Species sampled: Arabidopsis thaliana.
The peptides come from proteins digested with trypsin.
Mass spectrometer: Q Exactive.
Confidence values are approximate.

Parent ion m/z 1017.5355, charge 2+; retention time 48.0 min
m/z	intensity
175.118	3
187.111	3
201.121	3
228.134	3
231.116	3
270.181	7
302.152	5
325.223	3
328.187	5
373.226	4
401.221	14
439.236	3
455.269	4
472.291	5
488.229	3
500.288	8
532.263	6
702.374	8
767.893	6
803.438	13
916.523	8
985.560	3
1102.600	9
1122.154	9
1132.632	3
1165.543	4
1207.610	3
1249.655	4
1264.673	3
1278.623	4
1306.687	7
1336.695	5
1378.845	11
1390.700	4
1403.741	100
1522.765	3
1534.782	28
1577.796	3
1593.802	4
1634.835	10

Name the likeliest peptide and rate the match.
VGLMVMPGFWIGGSVIQSR (prob. 0.99)

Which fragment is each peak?
y1+: 175.118
y8+: 803.438
y9+: 916.523
y10+: 1102.600
y12+: 1306.687
y13+: 1403.741
y13++: 702.374
y14+: 1534.782
y14++: 767.893
b3+: 270.181
b4+: 401.221
b5+: 500.288
a4+: 373.226
a5+: 472.291
internal IGG: 228.134
internal MV: 231.116
internal GLM: 302.152
internal PGFW: 488.229

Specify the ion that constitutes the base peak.
mz=1403.741; ion=y13+; description=the last 13 residues (PGFWIGGSVIQSR), charge 1+

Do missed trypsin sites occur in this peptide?
No, none.

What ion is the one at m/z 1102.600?
m/z 1102.600 is labelled y10+, which refers to the last 10 residues (WIGGSVIQSR), charge 1+.